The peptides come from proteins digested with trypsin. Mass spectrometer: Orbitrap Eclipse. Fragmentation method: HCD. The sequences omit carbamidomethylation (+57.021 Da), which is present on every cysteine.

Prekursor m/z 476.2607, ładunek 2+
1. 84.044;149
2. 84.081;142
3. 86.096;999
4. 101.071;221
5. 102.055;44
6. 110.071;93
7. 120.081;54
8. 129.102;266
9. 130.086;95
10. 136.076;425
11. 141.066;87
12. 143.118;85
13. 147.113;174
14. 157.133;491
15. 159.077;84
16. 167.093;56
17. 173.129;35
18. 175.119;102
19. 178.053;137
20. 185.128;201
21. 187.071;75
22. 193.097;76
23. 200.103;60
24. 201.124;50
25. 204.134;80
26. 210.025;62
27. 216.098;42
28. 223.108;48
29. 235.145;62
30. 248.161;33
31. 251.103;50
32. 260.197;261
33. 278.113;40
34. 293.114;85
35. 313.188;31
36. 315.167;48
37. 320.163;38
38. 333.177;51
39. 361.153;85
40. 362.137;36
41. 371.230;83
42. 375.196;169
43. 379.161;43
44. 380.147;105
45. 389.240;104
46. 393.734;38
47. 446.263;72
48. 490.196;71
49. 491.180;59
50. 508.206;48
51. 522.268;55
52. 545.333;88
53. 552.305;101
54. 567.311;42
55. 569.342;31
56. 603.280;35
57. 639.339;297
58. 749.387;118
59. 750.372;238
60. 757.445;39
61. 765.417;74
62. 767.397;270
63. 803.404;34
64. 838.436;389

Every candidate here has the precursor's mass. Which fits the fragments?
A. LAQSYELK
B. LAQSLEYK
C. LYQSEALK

LAQSYELK, choice A. How many b and y ions does each candidate match? 9 for A, 7 for B and 3 for C.

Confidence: near certain, 99%
Fragment matches:
mz,ion
147.11,y(1)
260.20,y(2)
389.24,y(3)
552.31,y(4)
639.34,y(5)
767.40,y(6)
838.44,y(7)
185.13,b(2)
313.19,b(3)
129.10,y(1)-H2O
130.09,y(1)-NH3
371.23,y(3)-H2O
749.39,y(6)-H2O
750.37,y(6)-NH3
375.20,y(6)-H2O^2
157.13,a(2)
200.10,internal AQ
216.10,internal QS
223.11,internal SY-CO
251.10,internal SY
293.11,internal YE
361.15,internal QSY-H2O
362.14,internal SYE-H2O
379.16,internal QSY
380.15,internal SYE
508.21,internal QSYE
84.04,Imm-E-H2O
84.08,Imm-K-NH3
86.10,Imm-L/I
101.07,Imm-Q
102.06,Imm-E
136.08,Imm-Y